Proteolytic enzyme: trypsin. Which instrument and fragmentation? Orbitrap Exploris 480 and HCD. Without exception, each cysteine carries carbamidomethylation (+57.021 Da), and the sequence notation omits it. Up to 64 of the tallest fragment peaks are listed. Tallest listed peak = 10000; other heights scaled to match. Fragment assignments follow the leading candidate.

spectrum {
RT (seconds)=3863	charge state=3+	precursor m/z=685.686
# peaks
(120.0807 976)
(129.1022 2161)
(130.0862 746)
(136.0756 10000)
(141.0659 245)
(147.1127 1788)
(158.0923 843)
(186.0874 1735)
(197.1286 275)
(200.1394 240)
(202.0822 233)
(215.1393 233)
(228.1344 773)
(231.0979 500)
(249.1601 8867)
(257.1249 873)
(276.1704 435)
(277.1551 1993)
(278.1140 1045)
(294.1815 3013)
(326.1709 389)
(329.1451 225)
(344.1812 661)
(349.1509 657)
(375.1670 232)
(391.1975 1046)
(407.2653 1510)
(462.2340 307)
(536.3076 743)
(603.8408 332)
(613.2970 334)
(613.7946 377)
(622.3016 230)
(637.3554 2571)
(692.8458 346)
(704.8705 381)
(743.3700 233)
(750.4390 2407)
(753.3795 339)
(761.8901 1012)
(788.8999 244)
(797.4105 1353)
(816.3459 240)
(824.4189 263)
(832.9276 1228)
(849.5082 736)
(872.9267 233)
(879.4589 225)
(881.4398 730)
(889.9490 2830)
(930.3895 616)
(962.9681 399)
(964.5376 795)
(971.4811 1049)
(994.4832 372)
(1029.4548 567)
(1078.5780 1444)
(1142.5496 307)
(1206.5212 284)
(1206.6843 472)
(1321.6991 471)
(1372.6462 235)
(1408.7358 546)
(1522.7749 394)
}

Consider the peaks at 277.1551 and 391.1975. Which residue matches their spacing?
The difference is 114.0424, which corresponds to asparagine (N), residue mass 114.0429.

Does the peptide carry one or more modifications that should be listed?
The answer is no.

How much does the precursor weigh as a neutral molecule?
Take the m/z, subtract 1.00728, multiply what remains by 3, and you get 2054.036 Da.

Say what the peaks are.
{"y1": 147.1127, "y2": 294.1815, "y3": 407.2653, "y4": 536.3076, "y5": 637.3554, "y6": 750.4390, "y7": 849.5082, "y8": 964.5376, "y9": 1078.5780, "y10^2": 603.8408, "y11": 1321.6991, "y12": 1408.7358, "y12^2": 704.8705, "y13": 1522.7749, "y13^2": 761.8901, "y14^2": 797.4105, "y15^2": 832.9276, "y16^2": 889.9490, "y17^2": 971.4811, "b2": 277.1551, "b3": 391.1975, "b4": 462.2340, "b16^2": 881.4398, "y1-18": 129.1022, "y1-17": 130.0862, "y2-18": 276.1704, "y13-17^2": 753.3795, "y14-17^2": 788.8999, "y15-17^2": 824.4189, "y17-17^2": 962.9681, "b16-17^2": 872.9267, "a2": 249.1601, "NA-28 internal": 158.0923, "NA internal": 186.0874, "IT-18 internal": 197.1286, "NS internal": 202.0822, "IT internal": 215.1393, "TE internal": 231.0979, "NAA internal": 257.1249, "YN internal": 278.1140, "ITE-18 internal": 326.1709, "NDV internal": 329.1451, "ITE internal": 344.1812, "YNA internal": 349.1509, "Imm-F": 120.0807, "Imm-Y": 136.0756}

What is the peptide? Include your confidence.
LYNAANSDKNDVITELFK
Estimated confidence: high

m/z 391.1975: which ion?
m/z 391.1975 is b3: the first 3 residues (LYN), charge 1+.